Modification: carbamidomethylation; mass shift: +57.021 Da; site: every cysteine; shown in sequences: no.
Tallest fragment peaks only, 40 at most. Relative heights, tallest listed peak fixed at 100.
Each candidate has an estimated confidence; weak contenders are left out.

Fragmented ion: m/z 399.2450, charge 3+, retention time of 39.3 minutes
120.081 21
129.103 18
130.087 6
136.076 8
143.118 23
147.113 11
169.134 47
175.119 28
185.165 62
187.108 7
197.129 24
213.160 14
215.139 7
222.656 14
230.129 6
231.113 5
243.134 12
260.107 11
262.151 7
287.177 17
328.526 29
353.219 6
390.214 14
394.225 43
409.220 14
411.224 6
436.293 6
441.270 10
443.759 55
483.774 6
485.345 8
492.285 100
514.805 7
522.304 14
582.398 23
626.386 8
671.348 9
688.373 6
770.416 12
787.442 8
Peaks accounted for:
mz,ion
492.285,y8²⁺
185.165,a2
443.759,y7²⁺
169.134,int VP-CO
394.225,y6²⁺
328.526,y8³⁺
175.119,y1
197.129,int VP
287.177,y4²⁺
213.160,b2
222.656,y3²⁺
770.416,y6-NH3
243.134,int EL
671.348,y5-NH3
787.442,y6
215.139,int EL-CO
483.774,y8-NH3²⁺
688.373,y5
411.224,int PVVD
Call: LVPVVDELRR
Confidence: 99%
Not ruled out: none in contention
Modifications: none; Mass error: +3.9 ppm; Matched intensity: 68%; Precursor neutral mass: 1194.713 Da; Order not fixed by the main ion series: L1-V2, L8-R9

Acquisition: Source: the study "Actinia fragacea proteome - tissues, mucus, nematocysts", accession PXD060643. The specimen is from Actinia fragacea. Sample conditions: extract: SDT buffer protein extract, trypsin digest. Digestion was done with trypsin. Setup: Q Exactive HF, HCD.